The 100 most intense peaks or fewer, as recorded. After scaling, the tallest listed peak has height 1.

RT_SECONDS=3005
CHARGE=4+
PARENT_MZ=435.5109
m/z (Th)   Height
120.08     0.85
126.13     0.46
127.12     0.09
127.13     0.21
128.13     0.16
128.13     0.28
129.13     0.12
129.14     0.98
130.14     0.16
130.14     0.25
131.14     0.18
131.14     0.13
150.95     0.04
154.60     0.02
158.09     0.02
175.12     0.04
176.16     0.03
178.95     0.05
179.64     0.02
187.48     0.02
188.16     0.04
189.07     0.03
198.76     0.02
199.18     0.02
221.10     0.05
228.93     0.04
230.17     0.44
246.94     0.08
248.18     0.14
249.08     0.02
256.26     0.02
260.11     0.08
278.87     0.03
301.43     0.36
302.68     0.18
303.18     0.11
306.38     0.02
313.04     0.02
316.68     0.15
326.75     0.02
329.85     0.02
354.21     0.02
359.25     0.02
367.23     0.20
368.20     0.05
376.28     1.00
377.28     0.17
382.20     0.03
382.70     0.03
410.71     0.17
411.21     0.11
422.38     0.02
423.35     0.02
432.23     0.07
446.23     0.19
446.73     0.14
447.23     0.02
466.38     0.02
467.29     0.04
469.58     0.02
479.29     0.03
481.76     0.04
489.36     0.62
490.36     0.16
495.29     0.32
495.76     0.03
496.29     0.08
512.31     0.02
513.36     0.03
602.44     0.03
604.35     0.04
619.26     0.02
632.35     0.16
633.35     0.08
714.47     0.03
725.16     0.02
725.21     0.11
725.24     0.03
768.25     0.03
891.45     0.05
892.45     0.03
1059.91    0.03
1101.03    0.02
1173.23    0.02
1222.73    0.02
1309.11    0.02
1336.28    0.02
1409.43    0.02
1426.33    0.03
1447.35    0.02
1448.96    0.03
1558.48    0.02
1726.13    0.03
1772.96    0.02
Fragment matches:
- y1 +K(+229.16), 376.28
- y2 +L, 489.36
- y3 +L, 602.44
- b1 +(+229.16)-H, 367.23
- b2 +Q, 495.29
- b3 +H, 632.35
- b3 2+, 316.68
- b4 2+ +M, 382.20
- b5 2+ +G, 410.71
- b6 +A, 891.45
- b6 2+, 446.23
- b7 2+ +V, 495.76
- y1-NH3, 359.25
- a2, 467.29
- a3, 604.35
- internal MG, 189.07
- internal MGA, 260.11
- imm F, 120.08
- intact tag, 230.17
- reporter, 126.13
- reporter, 127.12
- reporter, 127.13
- reporter, 128.13
- reporter, 128.13
- reporter, 129.13
- reporter, 129.14
- reporter, 130.14
- reporter, 130.14
- reporter, 131.14
- reporter, 131.14
- y1 iso1, 377.28
- b5 2+ iso1, 411.21
- b6 2+ iso1, 446.73
- b6 2+ iso2, 447.23
- y2 iso1, 490.36
- b2 iso1, 496.29
- b3 iso1, 633.35
- b6 iso1, 892.45
Leading candidate: (+229.16)-HQHMGAVFLLK(+229.16)
Conf.: 0.99
Formula: C75[13C]8H133N19[15N]2O17S
Theoretical neutral mass: 1738.0118 Da
Precursor mass error: +1.5 ppm
Matched intensity: 78%
Taxon: Mus musculus
Neutral mass: 1738.014 Da
Residues whose order the peaks leave open: none

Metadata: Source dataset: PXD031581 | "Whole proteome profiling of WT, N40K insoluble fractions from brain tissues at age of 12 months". The sample comes from Mus musculus. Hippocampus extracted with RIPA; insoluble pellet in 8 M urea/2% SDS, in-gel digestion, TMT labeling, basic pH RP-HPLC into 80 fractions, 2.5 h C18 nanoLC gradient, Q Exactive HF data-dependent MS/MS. Protease: trypsin. Note that the data were acquired on Q Exactive HF with HCD fragmentation.